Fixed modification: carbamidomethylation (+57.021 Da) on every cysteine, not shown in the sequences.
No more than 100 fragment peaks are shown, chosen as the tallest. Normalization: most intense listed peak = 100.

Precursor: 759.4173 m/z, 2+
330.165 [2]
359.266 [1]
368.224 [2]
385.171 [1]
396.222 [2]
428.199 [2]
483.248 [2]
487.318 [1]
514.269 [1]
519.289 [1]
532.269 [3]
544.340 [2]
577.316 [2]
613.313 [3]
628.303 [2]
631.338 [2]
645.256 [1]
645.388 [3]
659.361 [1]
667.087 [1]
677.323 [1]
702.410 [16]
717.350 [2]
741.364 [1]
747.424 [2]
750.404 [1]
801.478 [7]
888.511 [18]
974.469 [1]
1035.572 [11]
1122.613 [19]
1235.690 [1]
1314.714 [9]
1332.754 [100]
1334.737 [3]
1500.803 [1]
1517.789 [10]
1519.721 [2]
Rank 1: GQPLSFSVGTGQVIK
Reliability: secure
Modifications: none
Chemical formula: C68H112N18O21
Precursor mass error: -3.2 ppm
Share of listed intensity explained: 84%
Bond coverage: 11 of 14
Protein match: peptidylprolyl isomerase (PDIGIT_LOCUS9289, A0A9W4UK78)
Order not shown by the fragments: G1-Q2, V13-K15
Fragment matches:
m/z 1332.754: y13
m/z 1122.613: y11
m/z 888.511: y9
m/z 702.410: y7
m/z 1035.572: y10
m/z 1314.714: y13-18
m/z 801.478: y8
m/z 532.269: internal-PLSFS
m/z 645.388: y6
m/z 544.340: y5
m/z 631.338: internal-PLSFSV
m/z 483.248: b5
m/z 717.350: b7
m/z 368.224: a4
m/z 396.222: b4
m/z 359.266: y3
m/z 750.404: p-18(2+)
m/z 1235.690: y12
m/z 487.318: y4

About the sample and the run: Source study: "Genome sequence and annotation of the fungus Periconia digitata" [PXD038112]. The sample was obtained from Periconia digitata. Conditions of this sample: strain: Y3 (CNCM I-4278); material: mycelium. Proteins were subjected to digestion with trypsin. Tandem mass spectra were obtained on timsTOF Pro.